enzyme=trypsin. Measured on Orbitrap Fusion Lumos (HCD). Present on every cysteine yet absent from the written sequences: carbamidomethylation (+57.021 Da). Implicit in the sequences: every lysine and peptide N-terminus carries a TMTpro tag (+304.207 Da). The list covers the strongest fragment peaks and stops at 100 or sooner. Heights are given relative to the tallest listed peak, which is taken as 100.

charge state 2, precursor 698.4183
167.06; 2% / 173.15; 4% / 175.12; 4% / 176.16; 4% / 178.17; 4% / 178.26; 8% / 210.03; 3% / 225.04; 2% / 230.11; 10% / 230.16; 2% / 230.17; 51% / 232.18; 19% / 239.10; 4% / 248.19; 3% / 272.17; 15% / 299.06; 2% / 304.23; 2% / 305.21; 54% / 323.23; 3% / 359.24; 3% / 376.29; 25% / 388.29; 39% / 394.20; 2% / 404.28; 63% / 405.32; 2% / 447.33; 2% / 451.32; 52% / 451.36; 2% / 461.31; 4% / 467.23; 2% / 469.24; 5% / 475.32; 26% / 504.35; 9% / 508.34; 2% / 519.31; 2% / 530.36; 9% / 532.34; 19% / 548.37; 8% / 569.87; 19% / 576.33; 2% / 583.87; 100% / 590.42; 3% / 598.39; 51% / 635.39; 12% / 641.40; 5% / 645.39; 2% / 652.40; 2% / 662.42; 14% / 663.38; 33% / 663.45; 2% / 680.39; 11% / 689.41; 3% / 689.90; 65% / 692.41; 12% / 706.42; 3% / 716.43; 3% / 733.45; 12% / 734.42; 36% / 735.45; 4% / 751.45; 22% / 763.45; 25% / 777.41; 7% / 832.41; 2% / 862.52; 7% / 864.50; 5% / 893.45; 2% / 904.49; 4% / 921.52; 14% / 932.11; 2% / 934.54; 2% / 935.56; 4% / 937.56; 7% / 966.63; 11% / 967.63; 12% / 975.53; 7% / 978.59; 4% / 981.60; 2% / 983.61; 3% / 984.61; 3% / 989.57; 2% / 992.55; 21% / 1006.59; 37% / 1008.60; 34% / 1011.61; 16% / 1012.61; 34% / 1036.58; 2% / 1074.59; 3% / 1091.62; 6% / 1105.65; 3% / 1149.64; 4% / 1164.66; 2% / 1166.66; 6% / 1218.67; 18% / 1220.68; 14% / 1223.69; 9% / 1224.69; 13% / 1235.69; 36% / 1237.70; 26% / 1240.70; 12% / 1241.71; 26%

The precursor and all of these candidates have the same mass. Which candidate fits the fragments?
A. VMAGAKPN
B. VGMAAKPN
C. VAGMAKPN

Chosen: C (VAGMAKPN).

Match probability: 99%
Ions assigned:
m/z 230.11: y2
m/z 305.21: cleaved tag
m/z 376.29: a1
m/z 404.28: b1
m/z 447.33: a2
m/z 475.32: b2
m/z 504.35: a3
m/z 532.34: b3
m/z 583.87: b6^2
m/z 635.39: a4
m/z 645.39: y3-NH3
m/z 662.42: y3
m/z 663.38: b4
m/z 689.41: parent-H2O^2
m/z 689.90: parent-NH3^2
m/z 692.41: internal GMAK
m/z 706.42: a5
m/z 716.43: y4-NH3
m/z 733.45: y4
m/z 734.42: b5
m/z 864.50: y5
m/z 904.49: y6-NH3
m/z 921.52: y6
m/z 975.53: y7-NH3
m/z 992.55: y7